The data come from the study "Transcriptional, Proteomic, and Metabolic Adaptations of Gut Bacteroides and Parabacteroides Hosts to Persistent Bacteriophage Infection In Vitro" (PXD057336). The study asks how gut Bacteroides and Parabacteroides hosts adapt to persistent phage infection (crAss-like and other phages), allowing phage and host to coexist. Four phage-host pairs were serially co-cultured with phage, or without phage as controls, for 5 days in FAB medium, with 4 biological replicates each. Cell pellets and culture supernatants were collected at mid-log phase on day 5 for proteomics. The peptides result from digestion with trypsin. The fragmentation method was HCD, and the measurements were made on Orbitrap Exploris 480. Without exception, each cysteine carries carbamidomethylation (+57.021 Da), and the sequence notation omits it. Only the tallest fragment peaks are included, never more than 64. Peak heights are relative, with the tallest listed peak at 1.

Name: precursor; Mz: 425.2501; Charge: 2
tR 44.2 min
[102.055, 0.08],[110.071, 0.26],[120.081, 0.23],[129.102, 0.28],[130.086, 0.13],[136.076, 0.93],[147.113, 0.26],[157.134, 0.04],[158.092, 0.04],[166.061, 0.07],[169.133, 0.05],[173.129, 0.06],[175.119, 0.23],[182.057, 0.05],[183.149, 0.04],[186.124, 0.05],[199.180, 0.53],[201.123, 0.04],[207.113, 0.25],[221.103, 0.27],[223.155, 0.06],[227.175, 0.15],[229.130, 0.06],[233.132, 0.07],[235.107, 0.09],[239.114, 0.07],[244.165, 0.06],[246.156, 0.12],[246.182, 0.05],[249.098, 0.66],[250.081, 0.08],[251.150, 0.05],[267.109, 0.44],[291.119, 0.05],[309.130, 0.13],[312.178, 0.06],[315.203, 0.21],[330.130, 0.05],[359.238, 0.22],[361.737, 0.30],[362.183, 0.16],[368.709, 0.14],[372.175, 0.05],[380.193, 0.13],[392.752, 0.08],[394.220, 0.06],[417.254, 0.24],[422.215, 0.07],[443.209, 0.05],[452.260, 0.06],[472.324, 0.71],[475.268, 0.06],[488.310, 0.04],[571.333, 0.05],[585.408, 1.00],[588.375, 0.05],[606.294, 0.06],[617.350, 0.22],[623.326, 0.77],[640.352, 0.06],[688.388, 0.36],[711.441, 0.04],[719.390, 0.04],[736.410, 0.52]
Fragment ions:
147.113: y1 +K
315.203: y3 +PA
452.260: y4 +H
623.326: y6 +GN
736.410: y7 +L
368.709: y7(2+)
227.175: b2 +IL
129.102: y1-H2O
130.086: y1-NH3
201.123: y2-NH3
606.294: y6-NH3
719.390: y7-NH3
199.180: a2
309.130: int. GNH
422.215: int. LGNH
110.071: immonium H
Interpretation: ILGNHPAK
Posterior probability: 98%
PTMs: none | Bond coverage: 5 of 7 | Specificity: one end was not made by the enzyme | Stretches of unproven order: G3-N4, P6-A7